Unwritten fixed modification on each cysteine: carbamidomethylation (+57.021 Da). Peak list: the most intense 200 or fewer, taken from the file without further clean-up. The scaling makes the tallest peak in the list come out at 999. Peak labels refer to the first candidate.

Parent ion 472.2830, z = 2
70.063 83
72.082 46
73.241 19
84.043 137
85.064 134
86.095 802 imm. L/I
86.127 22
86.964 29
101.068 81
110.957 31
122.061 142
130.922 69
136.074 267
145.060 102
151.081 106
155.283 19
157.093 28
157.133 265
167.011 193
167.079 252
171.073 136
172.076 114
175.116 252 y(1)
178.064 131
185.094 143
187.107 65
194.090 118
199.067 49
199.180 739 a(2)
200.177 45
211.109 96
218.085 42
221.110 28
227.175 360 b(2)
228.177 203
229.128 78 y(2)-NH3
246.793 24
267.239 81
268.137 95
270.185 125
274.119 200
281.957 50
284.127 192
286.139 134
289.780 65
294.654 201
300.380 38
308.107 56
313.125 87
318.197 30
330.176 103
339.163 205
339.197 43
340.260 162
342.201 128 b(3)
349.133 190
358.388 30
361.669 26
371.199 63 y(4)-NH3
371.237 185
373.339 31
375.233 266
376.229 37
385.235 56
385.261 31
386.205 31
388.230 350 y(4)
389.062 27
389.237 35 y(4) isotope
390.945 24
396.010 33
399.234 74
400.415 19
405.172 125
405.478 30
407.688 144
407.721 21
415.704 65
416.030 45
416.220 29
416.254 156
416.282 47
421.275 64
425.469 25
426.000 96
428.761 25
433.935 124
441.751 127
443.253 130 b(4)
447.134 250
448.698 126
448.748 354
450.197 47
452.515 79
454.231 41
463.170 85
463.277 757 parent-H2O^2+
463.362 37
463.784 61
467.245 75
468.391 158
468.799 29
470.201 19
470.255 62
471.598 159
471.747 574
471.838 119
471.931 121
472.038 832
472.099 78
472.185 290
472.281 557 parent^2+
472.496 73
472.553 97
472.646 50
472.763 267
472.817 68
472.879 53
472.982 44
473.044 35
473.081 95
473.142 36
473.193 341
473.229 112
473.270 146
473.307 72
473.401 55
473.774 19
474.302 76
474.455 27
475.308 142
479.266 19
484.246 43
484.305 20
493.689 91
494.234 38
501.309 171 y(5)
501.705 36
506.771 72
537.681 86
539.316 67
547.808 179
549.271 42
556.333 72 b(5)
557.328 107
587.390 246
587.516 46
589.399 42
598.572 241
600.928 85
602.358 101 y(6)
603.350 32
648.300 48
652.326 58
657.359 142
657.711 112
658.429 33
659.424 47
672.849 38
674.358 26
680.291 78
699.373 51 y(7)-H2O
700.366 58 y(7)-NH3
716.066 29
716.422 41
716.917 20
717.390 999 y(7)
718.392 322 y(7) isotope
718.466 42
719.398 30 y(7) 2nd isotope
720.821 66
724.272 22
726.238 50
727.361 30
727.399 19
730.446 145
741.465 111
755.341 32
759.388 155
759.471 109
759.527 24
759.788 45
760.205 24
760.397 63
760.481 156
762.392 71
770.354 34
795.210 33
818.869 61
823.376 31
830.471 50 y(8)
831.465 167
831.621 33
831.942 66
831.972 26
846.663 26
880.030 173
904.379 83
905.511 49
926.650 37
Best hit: LLDTIAAAR, probability 0.99
Modified residues: none; Formula: C41H74N12O13; Calculated mass: 942.5498 Da; Mass error: +1.7 ppm; Matched intensity: 27%; Bonds covered: 6 of 8; Protein match: RNA-free ribonuclease P (HFX_1122, I3R3M8); Protein positions: 36-44; Neutral mass: 942.551 Da; Residues the ladder does not order: none

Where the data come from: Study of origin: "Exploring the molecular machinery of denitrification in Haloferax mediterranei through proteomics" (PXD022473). This sample is of Haloferax mediterranei ATCC 33500 origin. Sample details: strain: R-4 (ATCC 33500); material: membrane fraction (detergent micelles); genotype: wild type; treatment: anaerobic with 50 mM nitrate (denitrifying); time: 6 days anaerobic incubation; medium: 20% salt water with 0.5% yeast extract; extract: Triton X-100 solubilised membrane proteins; method: reversed-phase peptide LC, positive ESI QTOF, Auto MS/MS. Protein digestion was performed with trypsin. MS/MS fragmentation: CID.